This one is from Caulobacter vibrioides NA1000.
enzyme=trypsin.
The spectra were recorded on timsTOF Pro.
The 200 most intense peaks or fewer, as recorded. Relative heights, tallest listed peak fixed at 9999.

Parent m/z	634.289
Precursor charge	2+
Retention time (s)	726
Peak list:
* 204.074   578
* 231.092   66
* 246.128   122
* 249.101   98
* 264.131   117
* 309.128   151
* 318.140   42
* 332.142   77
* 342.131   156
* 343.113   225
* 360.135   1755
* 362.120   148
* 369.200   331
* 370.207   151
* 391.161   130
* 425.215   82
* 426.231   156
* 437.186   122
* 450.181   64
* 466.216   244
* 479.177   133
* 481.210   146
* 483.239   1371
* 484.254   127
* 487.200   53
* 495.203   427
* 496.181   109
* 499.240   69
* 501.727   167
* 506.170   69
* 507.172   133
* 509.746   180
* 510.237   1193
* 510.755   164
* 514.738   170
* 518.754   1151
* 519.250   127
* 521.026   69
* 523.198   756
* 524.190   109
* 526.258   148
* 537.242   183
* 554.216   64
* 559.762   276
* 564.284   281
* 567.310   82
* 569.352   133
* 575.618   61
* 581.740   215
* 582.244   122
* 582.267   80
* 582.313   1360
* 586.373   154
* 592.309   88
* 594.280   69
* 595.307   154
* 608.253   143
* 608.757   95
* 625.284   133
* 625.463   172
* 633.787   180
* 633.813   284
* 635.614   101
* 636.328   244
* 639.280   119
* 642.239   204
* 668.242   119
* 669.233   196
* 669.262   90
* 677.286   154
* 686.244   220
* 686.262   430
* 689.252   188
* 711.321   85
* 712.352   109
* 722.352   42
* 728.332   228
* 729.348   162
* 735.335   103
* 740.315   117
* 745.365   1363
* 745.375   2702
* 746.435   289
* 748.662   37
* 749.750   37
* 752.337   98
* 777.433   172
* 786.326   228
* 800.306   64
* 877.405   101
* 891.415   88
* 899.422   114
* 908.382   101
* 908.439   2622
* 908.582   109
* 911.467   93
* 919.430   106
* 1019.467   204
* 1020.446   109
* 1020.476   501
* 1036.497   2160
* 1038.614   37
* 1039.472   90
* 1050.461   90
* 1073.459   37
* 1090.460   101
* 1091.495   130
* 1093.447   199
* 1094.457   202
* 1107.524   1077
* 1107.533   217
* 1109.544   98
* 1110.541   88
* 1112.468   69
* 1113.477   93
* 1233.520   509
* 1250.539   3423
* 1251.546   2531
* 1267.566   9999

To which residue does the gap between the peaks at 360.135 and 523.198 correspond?
The match is tyrosine (Y): gap 163.063, residue mass 163.063.

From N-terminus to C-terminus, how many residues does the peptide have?
Its length is 9 residues.

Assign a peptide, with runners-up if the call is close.
C[+57.0215]AQYYVNH[+57.0215]R
How sure: 0.90
Also possible: -

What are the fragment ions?
ion	m/z
p+	1267.566
y5+	745.375
y6+	908.439
y7+	1036.497
b3+	360.135
y3+	483.239
y4+	582.313
y7-NH3++	510.237
y7++	518.754
b4+	523.198
b5+	686.262
a4+	495.203
y2+	369.200
y3-NH3+	466.216
y8+	1107.533
y7-NH3+	1019.467
b8+ isotope	1094.457
b8+	1093.447
b5-NH3+	669.233
y2+ isotope	370.207
p-H2O++	625.284
y6-NH3+	891.415
a3+	332.142
b4-NH3+	506.170

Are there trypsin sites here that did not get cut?
None.